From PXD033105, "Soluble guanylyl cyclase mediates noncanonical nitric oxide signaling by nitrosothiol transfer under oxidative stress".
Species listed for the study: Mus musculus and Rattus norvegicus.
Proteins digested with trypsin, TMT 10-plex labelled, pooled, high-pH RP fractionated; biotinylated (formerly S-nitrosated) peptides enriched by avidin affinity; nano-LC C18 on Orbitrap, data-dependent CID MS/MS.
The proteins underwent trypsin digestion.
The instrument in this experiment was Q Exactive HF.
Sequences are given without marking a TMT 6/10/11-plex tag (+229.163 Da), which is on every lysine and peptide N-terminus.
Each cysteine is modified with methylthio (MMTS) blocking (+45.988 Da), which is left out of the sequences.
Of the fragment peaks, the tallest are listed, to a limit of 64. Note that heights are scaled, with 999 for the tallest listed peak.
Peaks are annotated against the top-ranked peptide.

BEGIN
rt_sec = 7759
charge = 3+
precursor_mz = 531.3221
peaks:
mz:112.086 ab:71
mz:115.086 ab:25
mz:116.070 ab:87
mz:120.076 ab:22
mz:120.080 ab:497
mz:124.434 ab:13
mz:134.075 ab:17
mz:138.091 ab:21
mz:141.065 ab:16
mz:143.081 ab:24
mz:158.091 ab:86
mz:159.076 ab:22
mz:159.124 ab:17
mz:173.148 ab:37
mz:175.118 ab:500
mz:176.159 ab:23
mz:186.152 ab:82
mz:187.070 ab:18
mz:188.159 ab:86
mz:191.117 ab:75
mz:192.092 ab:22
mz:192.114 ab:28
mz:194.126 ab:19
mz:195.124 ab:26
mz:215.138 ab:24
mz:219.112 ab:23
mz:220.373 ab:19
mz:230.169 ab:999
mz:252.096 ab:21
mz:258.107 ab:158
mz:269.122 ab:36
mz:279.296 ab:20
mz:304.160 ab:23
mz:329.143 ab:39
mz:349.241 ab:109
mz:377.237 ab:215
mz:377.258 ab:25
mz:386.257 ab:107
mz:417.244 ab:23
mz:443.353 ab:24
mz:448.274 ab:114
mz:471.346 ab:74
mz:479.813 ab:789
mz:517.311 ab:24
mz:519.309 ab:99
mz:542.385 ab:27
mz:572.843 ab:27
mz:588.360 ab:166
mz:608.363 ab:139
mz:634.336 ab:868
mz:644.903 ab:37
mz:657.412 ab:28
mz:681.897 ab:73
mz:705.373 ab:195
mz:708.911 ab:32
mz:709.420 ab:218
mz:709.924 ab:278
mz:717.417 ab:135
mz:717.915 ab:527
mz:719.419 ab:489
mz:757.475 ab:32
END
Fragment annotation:
ion	m/z
whole tag	230.17
b4	634.34
y6²⁺	479.81
y1	175.12
F immonium	120.08
b9²⁺ M+1	709.92
b9²⁺	709.42
b1	377.24
b5	705.37
b7²⁺	588.36
internal-AAD	258.11
y9²⁺	608.36
b2	448.27
a1	349.24
b3	519.31
y1-NH3	158.09
internal-IK	471.35
R-NH3 immonium	112.09
internal-AADA	329.14
b8²⁺	644.90
y4-NH3	757.48
internal-DAIK	657.41
y8²⁺	572.84
internal-AIK	542.39
internal-AA-CO	115.09
internal-IK-CO	443.35
internal-AA	143.08
y3	417.24
y2	304.16
internal-AD-CO	159.08
internal-AD	187.07
Peptide call: FAADAIKLER, confident, 99%
Modifications: only the fixed ones | Monoisotopic mass: 1590.9499 Da | Precursor error: -3.4 ppm | Intensity explained: 73% | Bonds covered: 8 of 9